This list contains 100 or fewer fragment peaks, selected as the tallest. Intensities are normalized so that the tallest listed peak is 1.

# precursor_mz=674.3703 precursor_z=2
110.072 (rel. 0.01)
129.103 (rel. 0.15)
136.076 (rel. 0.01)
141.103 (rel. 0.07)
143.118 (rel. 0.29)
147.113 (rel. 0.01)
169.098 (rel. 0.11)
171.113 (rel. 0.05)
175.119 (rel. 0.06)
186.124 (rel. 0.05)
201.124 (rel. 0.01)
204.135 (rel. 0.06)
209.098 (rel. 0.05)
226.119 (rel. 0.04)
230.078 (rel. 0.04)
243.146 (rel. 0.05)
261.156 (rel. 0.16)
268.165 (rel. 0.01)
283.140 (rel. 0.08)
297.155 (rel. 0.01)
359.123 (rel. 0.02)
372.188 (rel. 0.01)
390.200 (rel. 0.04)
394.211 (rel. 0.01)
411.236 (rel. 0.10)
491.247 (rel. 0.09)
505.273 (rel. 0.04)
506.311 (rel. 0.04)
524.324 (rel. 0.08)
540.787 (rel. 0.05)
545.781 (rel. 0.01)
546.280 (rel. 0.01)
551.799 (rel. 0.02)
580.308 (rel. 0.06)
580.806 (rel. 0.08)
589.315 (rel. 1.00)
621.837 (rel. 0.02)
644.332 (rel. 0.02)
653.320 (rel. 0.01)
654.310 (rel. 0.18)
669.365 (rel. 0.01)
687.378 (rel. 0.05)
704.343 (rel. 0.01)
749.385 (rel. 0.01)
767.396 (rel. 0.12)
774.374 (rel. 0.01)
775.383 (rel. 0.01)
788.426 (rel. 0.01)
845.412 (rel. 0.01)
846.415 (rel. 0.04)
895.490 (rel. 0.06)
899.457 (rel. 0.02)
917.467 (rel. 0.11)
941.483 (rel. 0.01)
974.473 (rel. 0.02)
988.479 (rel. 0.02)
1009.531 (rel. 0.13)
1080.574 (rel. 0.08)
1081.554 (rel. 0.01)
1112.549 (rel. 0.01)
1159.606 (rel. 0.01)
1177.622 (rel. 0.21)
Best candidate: GIPANKIYTE(cam)GK [favoured, 65%]; GIPANKIYTEGK(cam) [outside chance, 5%]; another sequence or form [outside chance, 30%]
The site of the modification is ambiguous.
Observed mass: 1346.726 Da
Fragment assignments under the best match: y1-H2O at 129.103, immonium Y at 136.076, int(PA-CO) at 141.103, a2 at 143.118, y1 at 147.113, int(PA) at 169.098, b2 at 171.113, y2-H2O at 186.124, y2 at 204.135, int(NK) at 243.146, b3 at 268.165, int(PAN) at 283.140, y3-H2O at 372.188, y3 at 390.200, int(PANK) at 411.236, y4 at 491.247, y8^2+ at 505.273, int(PANKI) at 524.324, y9^2+ at 540.787, y10-H2O^2+ at 580.308, y10-NH3^2+ at 580.806, y10^2+ at 589.315, y5 at 654.310, y6-H2O at 749.385, y6 at 767.396, y7 at 895.490, y8 at 1009.531, y9 at 1080.574, y10-H2O at 1159.606, y10 at 1177.622

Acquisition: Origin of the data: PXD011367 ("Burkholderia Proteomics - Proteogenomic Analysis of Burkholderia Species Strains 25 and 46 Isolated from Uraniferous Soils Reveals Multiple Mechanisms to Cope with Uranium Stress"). The material is from Burkholderia sp. H5.7(2011). The sample: strain: SRS-46; genome: SAMN08567954; material: cells; treatment: uranyl nitrate; dose: 1000 µM uranium; time: 1 day; medium: 4 M medium with 0.04% yeast extract. Digestion: trypsin. The instrument used was Q Exactive.